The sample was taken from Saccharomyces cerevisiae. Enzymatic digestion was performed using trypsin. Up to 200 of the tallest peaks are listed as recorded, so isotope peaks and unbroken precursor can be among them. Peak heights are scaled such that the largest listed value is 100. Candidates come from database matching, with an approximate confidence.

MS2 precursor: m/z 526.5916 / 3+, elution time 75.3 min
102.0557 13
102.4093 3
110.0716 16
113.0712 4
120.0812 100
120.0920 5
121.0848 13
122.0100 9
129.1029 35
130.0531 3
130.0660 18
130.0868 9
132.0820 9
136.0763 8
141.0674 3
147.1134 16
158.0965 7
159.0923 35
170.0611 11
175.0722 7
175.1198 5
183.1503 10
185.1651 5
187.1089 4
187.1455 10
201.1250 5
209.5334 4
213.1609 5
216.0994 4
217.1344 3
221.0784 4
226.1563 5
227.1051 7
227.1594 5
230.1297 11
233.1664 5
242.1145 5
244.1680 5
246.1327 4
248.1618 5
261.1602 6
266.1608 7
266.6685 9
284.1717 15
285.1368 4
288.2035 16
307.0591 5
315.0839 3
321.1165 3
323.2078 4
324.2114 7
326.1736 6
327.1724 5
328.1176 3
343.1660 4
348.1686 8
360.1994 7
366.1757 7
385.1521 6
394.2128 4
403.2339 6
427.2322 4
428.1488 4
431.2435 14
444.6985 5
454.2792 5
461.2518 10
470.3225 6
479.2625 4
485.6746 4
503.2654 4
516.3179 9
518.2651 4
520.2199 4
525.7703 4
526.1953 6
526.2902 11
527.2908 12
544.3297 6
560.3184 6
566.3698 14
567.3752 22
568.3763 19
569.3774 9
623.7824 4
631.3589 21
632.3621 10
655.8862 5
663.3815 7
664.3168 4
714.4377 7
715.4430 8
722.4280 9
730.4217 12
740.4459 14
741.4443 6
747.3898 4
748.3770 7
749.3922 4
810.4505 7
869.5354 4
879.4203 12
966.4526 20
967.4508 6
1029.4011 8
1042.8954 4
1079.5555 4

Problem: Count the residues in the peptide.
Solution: The peptide has 14 residues.

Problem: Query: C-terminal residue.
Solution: Lysine, K.

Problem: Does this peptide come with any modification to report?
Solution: Yes. On the peptide: methylthio (MMTS) blocking on C8.

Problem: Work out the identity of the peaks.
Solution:
110.07: immonium H
120.08: immonium F
121.08: immonium F 13C
129.10: y1-H2O+
130.09: y1-NH3+
147.11: y1+
159.09: immonium W
216.10: internal ASG
230.13: a2+
242.11: internal SGP
266.16: y2-H2O+
284.17: y2+
431.24: y3+
544.33: y4+
631.36: y5+
632.36: y5+ 13C
730.42: y6+
879.42: y7+
966.45: y8+
967.45: y8+ 13C
1079.56: y9+

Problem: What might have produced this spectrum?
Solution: WASGPLSC[+45.9877]VSIFHK
Posterior probability: 0.99

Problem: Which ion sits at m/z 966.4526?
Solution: At m/z 966.4526: y8+, corresponding to the last 8 residues (SCVSIFHK), charge 1+.

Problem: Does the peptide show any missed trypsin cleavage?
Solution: Zero.

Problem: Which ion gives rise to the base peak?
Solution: At m/z 120.0812 the ion is immonium F, which denotes the immonium ion of phenylalanine.